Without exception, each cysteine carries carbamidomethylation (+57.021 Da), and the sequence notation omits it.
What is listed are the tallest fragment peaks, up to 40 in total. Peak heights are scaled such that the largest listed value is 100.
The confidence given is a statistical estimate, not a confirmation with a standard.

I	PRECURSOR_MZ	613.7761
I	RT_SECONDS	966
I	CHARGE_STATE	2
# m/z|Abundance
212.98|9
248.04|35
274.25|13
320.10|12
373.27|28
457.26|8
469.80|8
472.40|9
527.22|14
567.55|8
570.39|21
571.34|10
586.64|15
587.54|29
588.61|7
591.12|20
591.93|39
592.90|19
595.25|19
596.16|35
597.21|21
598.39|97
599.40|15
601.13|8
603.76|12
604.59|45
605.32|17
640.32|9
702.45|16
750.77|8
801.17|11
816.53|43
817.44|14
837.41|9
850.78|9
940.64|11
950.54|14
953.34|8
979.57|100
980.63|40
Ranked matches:
  SCYNDDVVVR | secure, 99%
Mods: only the fixed ones
Molecular formula: C50H79N15O19S
Cleavages seen: 7 of 9
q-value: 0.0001
Source protein: Dihydrolipoamide acetyltransferase component of pyruvate dehydrogenase complex (Tb05.45E22.630, Q57Z16)
Position in protein: 195-204
Organism: Trypanosoma brucei
Measured neutral mass: 1225.538 Da
Residues the ladder does not order: S1-C2, V9-R10
Ion assignments:
248.04  b2
274.25  y2
373.27  y3
472.40  y4
570.39  y5-NH3 or y9^2+
587.54  y5
588.61  y5 13C
604.59  precursor-H2O^2+
640.32  b5
702.45  y6
816.53  y7
817.44  y7 13C
837.41  b7-NH3
953.34  b8
979.57  y8
980.63  y8 13C

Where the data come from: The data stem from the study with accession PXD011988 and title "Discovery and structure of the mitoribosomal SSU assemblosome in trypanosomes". Origin (species): Trypanosoma brucei brucei TREU927. Affinity-purified small subunit assembly intermediate of the Trypanosoma brucei mitochondrial ribosome was analysed by LC-MS/MS to inventory mitoribosomal proteins and maturation factors. The inventory supported a cryo-EM structure. No comparison groups are designed. The sample: strain: TREU927; material: affinity-purified mitoribosomal small subunit assembly intermediate. The protein sample was treated with trypsin for digestion. These spectra were measured on LTQ Orbitrap Elite. Fragment masses are of low resolution, good to about 0.5 m/z.